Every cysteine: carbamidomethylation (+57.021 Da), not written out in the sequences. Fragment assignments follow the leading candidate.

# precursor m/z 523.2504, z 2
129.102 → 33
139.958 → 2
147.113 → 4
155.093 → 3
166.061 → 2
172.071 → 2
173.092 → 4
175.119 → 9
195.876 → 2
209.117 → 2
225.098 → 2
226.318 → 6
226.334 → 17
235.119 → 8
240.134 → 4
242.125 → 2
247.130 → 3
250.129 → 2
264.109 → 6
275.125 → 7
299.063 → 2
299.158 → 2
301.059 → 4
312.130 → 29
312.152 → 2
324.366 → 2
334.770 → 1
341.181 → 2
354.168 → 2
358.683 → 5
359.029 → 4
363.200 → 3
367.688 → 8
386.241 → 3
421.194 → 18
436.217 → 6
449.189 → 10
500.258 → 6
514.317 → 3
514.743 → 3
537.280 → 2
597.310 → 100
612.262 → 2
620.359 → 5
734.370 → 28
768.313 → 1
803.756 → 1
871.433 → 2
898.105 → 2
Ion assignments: {"y1": 175.12, "y5": 597.31, "y5++": 299.16, "y6": 734.37, "y6++": 367.69, "b2": 225.10, "b3": 312.13, "b4": 449.19, "y6-H2O++": 358.68, "a4": 421.19}
Hits: {"SHSHTPSHR": "65%", "SHSHPTSHR": "20%"}
Two adjacent residues could be the other way round.
Neutral mass: 1044.486 Da

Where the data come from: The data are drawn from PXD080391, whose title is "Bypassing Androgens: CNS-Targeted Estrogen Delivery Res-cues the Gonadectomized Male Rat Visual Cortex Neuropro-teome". Sample source (organism): Rattus norvegicus. The sample: strain: Brown Norway; material: visual cortex. Proteolysis was carried out with trypsin. Data acquired on Orbitrap Exploris 480.